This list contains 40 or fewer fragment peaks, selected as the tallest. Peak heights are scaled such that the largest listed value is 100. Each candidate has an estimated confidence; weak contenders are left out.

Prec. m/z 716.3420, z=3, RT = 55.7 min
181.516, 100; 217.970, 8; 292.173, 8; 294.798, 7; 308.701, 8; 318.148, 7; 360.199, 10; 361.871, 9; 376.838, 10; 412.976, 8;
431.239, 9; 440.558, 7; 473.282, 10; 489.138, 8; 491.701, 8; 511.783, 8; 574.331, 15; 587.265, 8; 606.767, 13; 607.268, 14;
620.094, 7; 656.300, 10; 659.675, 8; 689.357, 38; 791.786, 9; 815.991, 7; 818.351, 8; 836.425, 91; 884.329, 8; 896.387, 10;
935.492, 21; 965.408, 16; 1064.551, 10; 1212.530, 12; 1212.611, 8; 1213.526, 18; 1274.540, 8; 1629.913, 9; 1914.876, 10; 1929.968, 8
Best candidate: ESLHNEWSTQVFDTIQGR
Estimated probability: 90%
PTMs: none | Formula: C93H139N27O32 | Calculated mass: 2146.0079 Da | Precursor mass error: -1.8 ppm | Intensity explained: 47% | Protein's organism: Chlamydomonas reinhardtii | Neutral mass: 2146.004 Da | Order not shown by the fragments: E1-W7, S8-Q10, Q16-R18
Assigned peaks: y3 360.199; y4 473.282; y5 574.331; b10++ 606.767; b10++ M+1 607.268; b11++ 656.300; y6 689.357; y7 836.425; b7 896.387; y8 935.492; b8-H2O 965.408; b10 1212.530; b10 M+1 1213.526

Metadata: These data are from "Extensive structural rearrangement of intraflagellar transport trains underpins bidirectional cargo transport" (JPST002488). The sample is from Chlamydomonas reinhardtii. Recorded for this sample: strain: CC-4422 (dhc1b-3, mt+); genotype: dhc1b-3 temperature-sensitive dynein-2 heavy chain mutant; material: cilia; treatment: 34 °C for 10 hours, in situ DSSO cross-linking; medium: Tris-acetate-phosphate (TAP); extract: DSSO cross-linked peptides, size exclusion chromatography fraction; fraction: SEC C4. Proteolysis was carried out with trypsin. Mass spectrometer used: Orbitrap Eclipse.